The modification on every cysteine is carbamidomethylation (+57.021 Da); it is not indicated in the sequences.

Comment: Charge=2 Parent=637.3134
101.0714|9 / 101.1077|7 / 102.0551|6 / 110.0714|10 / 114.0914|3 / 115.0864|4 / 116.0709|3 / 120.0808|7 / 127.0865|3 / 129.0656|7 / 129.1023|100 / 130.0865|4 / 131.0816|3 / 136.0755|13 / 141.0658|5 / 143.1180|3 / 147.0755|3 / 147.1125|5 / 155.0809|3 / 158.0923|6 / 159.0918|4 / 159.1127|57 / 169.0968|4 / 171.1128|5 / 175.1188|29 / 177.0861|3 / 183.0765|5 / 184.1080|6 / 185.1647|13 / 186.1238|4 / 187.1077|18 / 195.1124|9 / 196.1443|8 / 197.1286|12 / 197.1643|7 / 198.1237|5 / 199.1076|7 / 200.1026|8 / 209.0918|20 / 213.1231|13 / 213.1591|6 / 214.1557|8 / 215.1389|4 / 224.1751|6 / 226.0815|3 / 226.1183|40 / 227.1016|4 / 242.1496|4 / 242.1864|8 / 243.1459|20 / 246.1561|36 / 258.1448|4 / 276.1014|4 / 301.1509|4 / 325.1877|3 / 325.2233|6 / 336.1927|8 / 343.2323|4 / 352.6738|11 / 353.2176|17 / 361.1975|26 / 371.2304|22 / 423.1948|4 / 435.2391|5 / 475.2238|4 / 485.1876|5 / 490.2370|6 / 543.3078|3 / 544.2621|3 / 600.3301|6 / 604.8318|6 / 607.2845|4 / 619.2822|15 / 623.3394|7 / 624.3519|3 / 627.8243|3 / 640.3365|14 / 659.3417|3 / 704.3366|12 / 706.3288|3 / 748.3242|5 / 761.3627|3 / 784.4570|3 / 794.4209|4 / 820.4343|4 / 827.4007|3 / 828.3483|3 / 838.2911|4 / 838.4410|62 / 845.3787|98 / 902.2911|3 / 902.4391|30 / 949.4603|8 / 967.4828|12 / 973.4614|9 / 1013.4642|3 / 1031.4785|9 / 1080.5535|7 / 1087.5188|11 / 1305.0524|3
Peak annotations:
m/z 175.1188: y1 +R
m/z 361.1975: y2 +W
m/z 490.2370: y3 +E
m/z 619.2822: y4 +E
m/z 748.3242: y5 +E
m/z 845.3787: y6 +P
m/z 423.1948: y6^2
m/z 1087.5188: y8 +NK
m/z 544.2621: y8^2
m/z 187.1077: b2 +SV
m/z 301.1509: b3 +N
m/z 158.0923: y1-NH3
m/z 828.3483: y6-NH3
m/z 169.0968: b2-H2O
m/z 159.1127: a2
m/z 485.1876: internal PEEE
m/z 101.1077: imm K
m/z 102.0551: imm E
m/z 159.0918: imm W
Shortlist: {"SVNKPEEEWR": "99%"}
Chemical formula: C55H84N16O19
Explained intensity: 29%
Cleavages seen: 8 of 9
Neutral mass: 1272.612 Da
Order not fixed by the main ion series: S1-V2

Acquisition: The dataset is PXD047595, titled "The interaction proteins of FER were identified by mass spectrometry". organism=Arabidopsis thaliana. Experimental condition: genotype: FER-GFP transgenic; treatment: FER-GFP pull-down. Digestion enzyme: trypsin. Fragmentation by HCD; spectra measured on Q Exactive Plus.